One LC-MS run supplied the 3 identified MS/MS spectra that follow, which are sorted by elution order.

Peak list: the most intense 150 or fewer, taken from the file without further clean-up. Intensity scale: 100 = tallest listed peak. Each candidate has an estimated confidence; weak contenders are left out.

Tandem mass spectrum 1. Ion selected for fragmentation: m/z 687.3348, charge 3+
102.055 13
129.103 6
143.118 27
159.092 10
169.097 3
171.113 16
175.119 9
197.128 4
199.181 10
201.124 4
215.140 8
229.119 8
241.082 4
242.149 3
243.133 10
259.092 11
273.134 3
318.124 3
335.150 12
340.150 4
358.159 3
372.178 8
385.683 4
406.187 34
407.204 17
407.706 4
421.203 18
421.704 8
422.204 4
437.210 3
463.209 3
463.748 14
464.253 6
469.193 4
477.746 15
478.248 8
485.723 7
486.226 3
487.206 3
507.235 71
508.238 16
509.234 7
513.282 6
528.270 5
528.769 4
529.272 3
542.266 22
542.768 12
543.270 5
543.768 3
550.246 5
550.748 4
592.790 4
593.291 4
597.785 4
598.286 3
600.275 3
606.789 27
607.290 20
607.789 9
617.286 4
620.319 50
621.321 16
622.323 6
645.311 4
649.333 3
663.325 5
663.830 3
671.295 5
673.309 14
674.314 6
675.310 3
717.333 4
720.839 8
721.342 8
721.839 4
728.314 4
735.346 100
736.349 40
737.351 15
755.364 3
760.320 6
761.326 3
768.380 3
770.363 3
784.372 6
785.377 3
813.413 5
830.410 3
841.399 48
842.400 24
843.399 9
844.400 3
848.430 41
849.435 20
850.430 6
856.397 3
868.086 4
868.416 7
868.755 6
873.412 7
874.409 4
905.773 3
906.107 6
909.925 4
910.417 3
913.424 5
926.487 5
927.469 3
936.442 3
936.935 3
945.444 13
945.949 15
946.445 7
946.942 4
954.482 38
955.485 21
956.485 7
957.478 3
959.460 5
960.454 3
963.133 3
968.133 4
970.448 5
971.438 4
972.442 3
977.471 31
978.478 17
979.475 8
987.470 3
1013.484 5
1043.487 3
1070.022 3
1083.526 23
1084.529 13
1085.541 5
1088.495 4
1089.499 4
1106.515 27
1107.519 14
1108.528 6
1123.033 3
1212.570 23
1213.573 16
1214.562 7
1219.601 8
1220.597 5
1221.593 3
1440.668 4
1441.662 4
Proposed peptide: GLADRC[Carbamidomethyl]PALEELDLTAC[Carbamidomethyl]R, probability 99%
Intensity explained: 81%
Fragment ions:
102.055: imm E
143.118: a2+
169.097: int PA
171.113: b2+
175.119: y1+
197.128: int LT-H2O
201.124: int LD-CO
215.140: int LT
229.119: int LD
241.082: int EE-H2O
242.149: b3+
243.133: int LE
259.092: int EE
318.124: y2-NH3+
335.150: y2+
340.150: int ELD-H2O
358.159: int ELD
372.178: int LEE
385.683: b7++
406.187: y3+
421.203: b8++
421.704: b8++ isotope
422.204: b8++ 2nd isotope
477.746: b9++
478.248: b9++ isotope
487.206: int EELD
507.235: y4+
508.238: y4+ isotope
513.282: b5+
542.266: b10++
542.768: b10++ isotope
543.270: b10++ 2nd isotope
543.768: b10++ 3rd isotope
597.785: b11-H2O++
598.286: b11-H2O++ isotope
606.789: b11++
607.290: b11++ isotope
607.789: b11++ 2nd isotope
620.319: y5+
621.321: y5+ isotope
622.323: y5+ 2nd isotope
645.311: a6+
663.325: b12++
663.830: b12++ isotope
673.309: b6+
674.314: b6+ isotope
717.333: y6-H2O+
720.839: b13++
721.342: b13++ isotope
721.839: b13++ 2nd isotope
735.346: y6+
736.349: y6+ isotope
737.351: y6+ 2nd isotope
768.380: b14-H2O++
770.363: b7+
841.399: b8+
842.400: b8+ isotope
843.399: b8+ 2nd isotope
844.400: b8+ 3rd isotope
848.430: y7+
849.435: y7+ isotope
909.925: y15++
926.487: a9+
936.442: y16-H2O++
936.935: y16-H2O++ isotope
945.444: y16++
945.949: y16++ isotope
946.445: y16++ 2nd isotope
946.942: y16++ 3rd isotope
954.482: b9+
955.485: b9+ isotope
956.485: b9+ 2nd isotope
959.460: y8-H2O+
977.471: y8+
978.478: y8+ isotope
979.475: y8+ 2nd isotope
1083.526: b10+
1084.529: b10+ isotope
1085.541: b10+ 2nd isotope
1088.495: y9-H2O+
1089.499: y9-H2O+ isotope
1106.515: y9+
1107.519: y9+ isotope
1108.528: y9+ 2nd isotope
1212.570: b11+
1213.573: b11+ isotope
1219.601: y10+
1220.597: y10+ isotope
1221.593: y10+ 2nd isotope
1440.668: b13+
1441.662: b13+ isotope

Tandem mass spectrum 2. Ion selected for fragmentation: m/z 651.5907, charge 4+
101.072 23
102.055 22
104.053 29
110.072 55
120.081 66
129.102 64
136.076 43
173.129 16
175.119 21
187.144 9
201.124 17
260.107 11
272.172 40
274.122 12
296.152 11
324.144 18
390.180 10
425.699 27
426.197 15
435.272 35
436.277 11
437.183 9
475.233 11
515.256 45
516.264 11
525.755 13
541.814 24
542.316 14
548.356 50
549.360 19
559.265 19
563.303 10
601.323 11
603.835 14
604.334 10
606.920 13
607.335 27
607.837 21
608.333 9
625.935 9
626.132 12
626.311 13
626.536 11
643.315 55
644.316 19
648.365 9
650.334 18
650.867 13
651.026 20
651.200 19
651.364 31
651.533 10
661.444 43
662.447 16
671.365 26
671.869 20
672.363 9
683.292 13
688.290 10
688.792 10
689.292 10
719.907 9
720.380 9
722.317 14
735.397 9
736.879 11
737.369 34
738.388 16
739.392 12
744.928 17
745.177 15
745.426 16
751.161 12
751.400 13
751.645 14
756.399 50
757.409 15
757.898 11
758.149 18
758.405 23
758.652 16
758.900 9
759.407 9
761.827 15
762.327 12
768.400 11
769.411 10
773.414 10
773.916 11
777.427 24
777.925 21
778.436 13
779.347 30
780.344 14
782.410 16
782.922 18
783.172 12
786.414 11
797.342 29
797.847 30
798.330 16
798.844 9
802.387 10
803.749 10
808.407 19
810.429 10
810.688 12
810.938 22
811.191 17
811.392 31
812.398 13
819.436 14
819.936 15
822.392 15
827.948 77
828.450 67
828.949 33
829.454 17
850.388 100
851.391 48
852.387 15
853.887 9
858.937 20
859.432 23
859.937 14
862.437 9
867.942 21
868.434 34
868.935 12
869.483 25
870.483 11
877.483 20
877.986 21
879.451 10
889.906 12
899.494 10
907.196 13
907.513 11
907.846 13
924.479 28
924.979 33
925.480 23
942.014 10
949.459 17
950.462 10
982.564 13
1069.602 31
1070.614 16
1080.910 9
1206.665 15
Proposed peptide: SSRPMYGAVTSFLHSLIIQNEPR, probability 99%
Intensity explained: 53%
Fragment ions:
101.072: imm Q
102.055: imm E
104.053: imm M
110.072: imm H
120.081: imm F
136.076: imm Y
173.129: int VT-CO
175.119: y1+
201.124: int VT
272.172: y2+
390.180: b7++
425.699: b8++
426.197: b8++ isotope
475.233: b9++
515.256: y4+
516.264: y4+ isotope
525.755: b10++
559.265: b5+
603.835: y10++
604.334: y10++ isotope
643.315: y5+
644.316: y5+ isotope
738.388: y6-H2O+
739.392: y6-H2O+ isotope
756.399: y6+
757.409: y6+ isotope
758.405: y20+++
777.427: y13++
777.925: y13++ isotope
779.347: b7+
780.344: b7+ isotope
802.387: b15-H2O++
811.392: b15++
819.436: y14-NH3++
819.936: y14-NH3++ isotope
822.392: a8+
827.948: y14++
828.450: y14++ isotope
828.949: y14++ 2nd isotope
829.454: y14++ 3rd isotope
850.388: b8+
851.391: b8+ isotope
852.387: b8+ 2nd isotope
858.937: b16-H2O++
859.432: b16-NH3++
859.937: b16-NH3++ isotope
867.942: b16++
869.483: y7+
870.483: y7+ isotope
877.483: y15++
877.986: y15++ isotope
924.479: b17++
924.979: b17++ isotope
925.480: b17++ 2nd isotope
949.459: b9+
950.462: b9+ isotope
982.564: y8+
1069.602: y9+
1070.614: y9+ isotope
1206.665: y10+

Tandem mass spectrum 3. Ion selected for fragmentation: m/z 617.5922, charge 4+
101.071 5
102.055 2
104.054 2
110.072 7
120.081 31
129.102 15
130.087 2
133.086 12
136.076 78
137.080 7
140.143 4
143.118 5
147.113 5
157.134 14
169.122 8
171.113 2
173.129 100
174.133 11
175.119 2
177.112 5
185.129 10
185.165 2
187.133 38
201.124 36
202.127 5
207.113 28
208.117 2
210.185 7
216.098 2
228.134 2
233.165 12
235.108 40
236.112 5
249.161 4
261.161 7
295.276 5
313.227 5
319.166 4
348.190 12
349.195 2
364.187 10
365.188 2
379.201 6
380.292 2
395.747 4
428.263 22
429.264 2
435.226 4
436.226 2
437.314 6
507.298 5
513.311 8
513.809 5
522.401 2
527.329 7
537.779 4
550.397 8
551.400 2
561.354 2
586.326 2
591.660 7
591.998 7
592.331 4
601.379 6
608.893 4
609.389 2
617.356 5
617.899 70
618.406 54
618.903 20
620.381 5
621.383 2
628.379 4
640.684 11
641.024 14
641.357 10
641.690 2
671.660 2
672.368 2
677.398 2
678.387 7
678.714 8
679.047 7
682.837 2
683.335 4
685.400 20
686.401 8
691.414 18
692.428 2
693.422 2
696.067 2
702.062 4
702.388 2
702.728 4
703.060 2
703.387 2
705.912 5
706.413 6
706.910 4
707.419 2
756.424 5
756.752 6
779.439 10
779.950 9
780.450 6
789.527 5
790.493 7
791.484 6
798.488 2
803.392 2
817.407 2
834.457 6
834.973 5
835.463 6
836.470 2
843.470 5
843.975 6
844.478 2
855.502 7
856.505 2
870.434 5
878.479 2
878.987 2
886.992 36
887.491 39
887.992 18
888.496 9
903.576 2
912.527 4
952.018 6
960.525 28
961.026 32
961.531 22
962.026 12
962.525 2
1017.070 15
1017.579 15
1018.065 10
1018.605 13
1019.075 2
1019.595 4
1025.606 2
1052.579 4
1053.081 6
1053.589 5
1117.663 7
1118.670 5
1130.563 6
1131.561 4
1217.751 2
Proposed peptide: SLYALFSQFGHVVDIVALKTMK, probability 99%
Intensity explained: 65%
Fragment ions:
101.071: imm Q
104.054: imm M
110.072: imm H
120.081: imm F
129.102: y1-H2O+
130.087: y1-NH3+
136.076: imm Y
137.080: imm Y isotope
143.118: int VA-CO
147.113: y1+
157.134: int AL-CO
171.113: int VA
173.129: a2+
174.133: a2+ isotope
185.129: int AL
201.124: b2+
202.127: b2+ isotope
207.113: int YA-CO
208.117: int YA-CO isotope
216.098: int SQ
233.165: int LF-CO
235.108: int YA
236.112: int YA isotope
261.161: int LF
348.190: int LYA
349.195: int LYA isotope
364.187: b3+
365.188: b3+ isotope
379.201: y3+
395.747: y7++
435.226: b4+
436.226: b4+ isotope
507.298: y4+
591.660: y16+++
591.998: y16+++ isotope
592.331: y16+++ 2nd isotope
620.381: y5+
621.383: y5+ isotope
640.684: y17+++
641.024: y17+++ isotope
641.357: y17+++ 2nd isotope
641.690: y17+++ 3rd isotope
677.398: y12++
678.387: y18+++
691.414: y6+
702.062: y19+++
705.912: y13++
706.413: y13++ isotope
706.910: y13++ 2nd isotope
756.424: y20+++
756.752: y20+++ isotope
779.439: y14++
790.493: y7+
834.457: y15-H2O++
834.973: y15-NH3++
843.470: y15++
843.975: y15++ isotope
844.478: y15++ 2nd isotope
878.479: y16-NH3++
878.987: y16-NH3++ isotope
886.992: y16++
887.491: y16++ isotope
887.992: y16++ 2nd isotope
888.496: y16++ 3rd isotope
903.576: y8+
952.018: y17-NH3++
960.525: y17++
961.026: y17++ isotope
961.531: y17++ 2nd isotope
962.026: y17++ 3rd isotope
1017.070: y18++
1017.579: y18++ isotope
1018.605: y9+
1052.579: y19++
1053.081: y19++ isotope
1053.589: y19++ 2nd isotope
1117.663: y10+
1118.670: y10+ isotope

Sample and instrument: This sample is of Homo sapiens origin. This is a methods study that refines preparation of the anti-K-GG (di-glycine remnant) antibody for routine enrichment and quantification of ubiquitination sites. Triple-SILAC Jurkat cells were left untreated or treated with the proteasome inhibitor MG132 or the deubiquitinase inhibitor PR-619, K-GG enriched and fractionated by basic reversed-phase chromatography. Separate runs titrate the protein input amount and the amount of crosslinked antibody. Conditions of this sample: extract: K-GG peptide immunoprecipitation; treatment: none. Protease used: trypsin. For these spectra the fragmentation method was HCD.